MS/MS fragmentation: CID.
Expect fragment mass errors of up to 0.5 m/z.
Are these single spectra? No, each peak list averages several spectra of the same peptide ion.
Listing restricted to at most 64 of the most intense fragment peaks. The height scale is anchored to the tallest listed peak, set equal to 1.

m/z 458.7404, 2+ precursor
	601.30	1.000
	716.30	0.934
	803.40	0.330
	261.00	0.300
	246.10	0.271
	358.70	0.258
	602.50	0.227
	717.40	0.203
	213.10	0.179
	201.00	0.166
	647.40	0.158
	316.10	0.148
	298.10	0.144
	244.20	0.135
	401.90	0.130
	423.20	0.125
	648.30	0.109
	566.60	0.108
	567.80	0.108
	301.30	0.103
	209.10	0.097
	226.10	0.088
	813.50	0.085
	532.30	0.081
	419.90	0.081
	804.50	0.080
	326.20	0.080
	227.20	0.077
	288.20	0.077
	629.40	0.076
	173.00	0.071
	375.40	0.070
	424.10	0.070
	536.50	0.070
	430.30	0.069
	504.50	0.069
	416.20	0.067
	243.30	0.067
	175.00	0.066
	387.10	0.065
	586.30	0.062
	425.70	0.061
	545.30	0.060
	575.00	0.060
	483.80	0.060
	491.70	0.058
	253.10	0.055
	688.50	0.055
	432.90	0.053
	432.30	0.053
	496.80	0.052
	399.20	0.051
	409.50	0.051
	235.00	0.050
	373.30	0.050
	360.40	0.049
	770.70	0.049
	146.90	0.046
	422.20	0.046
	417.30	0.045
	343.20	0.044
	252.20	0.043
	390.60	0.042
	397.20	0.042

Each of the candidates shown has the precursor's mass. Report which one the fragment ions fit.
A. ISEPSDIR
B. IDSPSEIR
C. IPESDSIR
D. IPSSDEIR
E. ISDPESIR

Option E.

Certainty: confident
Marked peaks: a2 = 173.00 | y1 = 175.00 | b2 = 201.00 | b3-H2O = 298.10 | y5^2+ = 301.30 | b3 = 316.10 | y6^2+ = 358.70 | y5 = 601.30 | y6 = 716.30 | y6 iso1 = 717.40 | y7 = 803.40 | y7 iso1 = 804.50